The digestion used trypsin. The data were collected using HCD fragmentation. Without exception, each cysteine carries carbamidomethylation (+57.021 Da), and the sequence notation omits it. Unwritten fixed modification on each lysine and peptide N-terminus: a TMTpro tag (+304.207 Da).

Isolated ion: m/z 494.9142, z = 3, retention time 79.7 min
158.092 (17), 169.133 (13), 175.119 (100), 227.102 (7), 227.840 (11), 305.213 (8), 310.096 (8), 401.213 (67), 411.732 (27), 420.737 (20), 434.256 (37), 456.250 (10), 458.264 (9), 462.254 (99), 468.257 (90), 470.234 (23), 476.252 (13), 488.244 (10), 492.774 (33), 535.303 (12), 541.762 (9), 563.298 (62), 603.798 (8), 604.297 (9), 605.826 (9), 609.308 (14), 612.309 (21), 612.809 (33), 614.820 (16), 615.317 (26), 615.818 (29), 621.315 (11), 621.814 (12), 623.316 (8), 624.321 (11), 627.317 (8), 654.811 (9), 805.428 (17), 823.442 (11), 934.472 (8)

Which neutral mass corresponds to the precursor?
Take the m/z, subtract 1.00728, multiply what remains by 3, and you get 1481.721 Da.

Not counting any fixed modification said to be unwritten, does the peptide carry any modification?
Yes, it carries phosphorylation on S6.

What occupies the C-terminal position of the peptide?
R (arginine).

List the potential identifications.
EEPVRS[+79.9663]PER, 0.99

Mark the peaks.
- 158.09: y1-NH3
- 175.12: y1
- 227.10: int(EP)
- 305.21: tag ion
- 401.21: y3
- 411.73: y7-H3PO4++
- 434.26: b1
- 458.26: b5++
- 462.25: p-H3PO4+++
- 470.23: y4-H3PO4
- 476.25: y8-H3PO4++
- 492.77: b6-H3PO4++
- 535.30: a2
- 541.76: b6++
- 563.30: b2
- 605.83: b8-H3PO4++
- 654.81: b8++

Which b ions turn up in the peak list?
b1, b2, b5, b6 and b8.

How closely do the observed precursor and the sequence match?
The expected m/z is 494.9139, making the error +0.5 ppm.

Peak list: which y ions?
y1 and y3.